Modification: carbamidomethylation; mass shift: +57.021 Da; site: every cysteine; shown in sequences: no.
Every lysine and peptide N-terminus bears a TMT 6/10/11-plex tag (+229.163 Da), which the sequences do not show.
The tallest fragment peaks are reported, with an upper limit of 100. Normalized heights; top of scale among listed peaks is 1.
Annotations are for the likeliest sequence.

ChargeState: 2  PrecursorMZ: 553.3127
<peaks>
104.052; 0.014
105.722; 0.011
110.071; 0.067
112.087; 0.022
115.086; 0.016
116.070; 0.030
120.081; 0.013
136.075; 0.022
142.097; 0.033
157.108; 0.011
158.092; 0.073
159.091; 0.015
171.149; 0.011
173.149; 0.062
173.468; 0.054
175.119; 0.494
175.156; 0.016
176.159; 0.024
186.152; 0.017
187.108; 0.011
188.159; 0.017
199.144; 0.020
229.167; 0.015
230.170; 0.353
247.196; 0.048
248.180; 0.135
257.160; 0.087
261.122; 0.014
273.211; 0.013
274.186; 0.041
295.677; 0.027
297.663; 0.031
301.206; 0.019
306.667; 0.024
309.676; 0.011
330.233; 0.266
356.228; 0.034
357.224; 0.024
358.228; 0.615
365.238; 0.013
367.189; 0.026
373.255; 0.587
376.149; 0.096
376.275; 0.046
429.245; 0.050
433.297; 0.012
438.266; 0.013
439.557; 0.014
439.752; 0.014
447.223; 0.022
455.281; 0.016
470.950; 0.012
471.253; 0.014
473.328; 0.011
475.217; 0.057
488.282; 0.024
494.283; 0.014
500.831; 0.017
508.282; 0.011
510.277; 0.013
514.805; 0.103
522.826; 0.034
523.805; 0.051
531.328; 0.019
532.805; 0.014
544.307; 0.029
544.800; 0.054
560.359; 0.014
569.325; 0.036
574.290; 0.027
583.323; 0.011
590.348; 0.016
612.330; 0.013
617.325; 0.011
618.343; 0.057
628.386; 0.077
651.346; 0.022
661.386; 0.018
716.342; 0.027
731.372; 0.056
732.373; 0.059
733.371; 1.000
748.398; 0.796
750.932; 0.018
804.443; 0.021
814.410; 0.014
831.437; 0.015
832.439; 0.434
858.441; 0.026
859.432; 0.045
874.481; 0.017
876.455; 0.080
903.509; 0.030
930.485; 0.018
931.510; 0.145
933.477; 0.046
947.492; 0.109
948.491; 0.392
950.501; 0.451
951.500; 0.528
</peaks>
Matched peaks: 112.09 -> imm(R-NH3) | 136.08 -> imm(Y) | 157.11 -> y1-H2O | 158.09 -> y1-NH3 | 171.15 -> internal-VV-CO | 175.12 -> y1 | 199.14 -> internal-VV | 230.17 -> intact tag | 257.16 -> y2-NH3 | 261.12 -> internal-PY | 274.19 -> y2 | 330.23 -> a1 | 356.23 -> y3-NH3 | 358.23 -> b1 | 373.26 -> y3 | 376.15 -> internal-PYD | 455.28 -> b2 | 471.25 -> y4-NH3 | 475.22 -> internal-PYDV | 488.28 -> y4 | 544.31 -> precursor-H2O 2+ | 544.80 -> precursor-NH3 2+ | 574.29 -> internal-PYDVV | 590.35 -> a3 | 618.34 -> b3 | 651.35 -> y5 | 716.34 -> b4-NH3 | 731.37 -> y6-NH3 | 733.37 -> b4 | 748.40 -> y6 | 804.44 -> a5 | 832.44 -> b5 | 903.51 -> a6 | 931.51 -> b6
Peptide matches:
- QPYDVVR (0.99)
Formula: C47[13C]4H81N12[15N]O14
Theoretical neutral mass: 1104.6130 Da
Precursor mass error: -2.0 ppm
Bond coverage: 6 of 6
Source protein: Fimbrin (CTHT_0045270, G0S9B9)
Taxon: Chaetomium thermophilum

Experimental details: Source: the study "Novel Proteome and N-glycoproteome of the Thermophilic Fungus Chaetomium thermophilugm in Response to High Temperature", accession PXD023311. Source species: Thermochaetoides thermophila. Sample details: strain: CGMCC 3.17990; material: mycelium; medium: CCM medium; time: 3 days growth; temperature: 30, 50 and 55 °C mixed in one TMT set; fraction: 17. The digest was prepared with trypsin. Setup: Q Exactive Plus, HCD.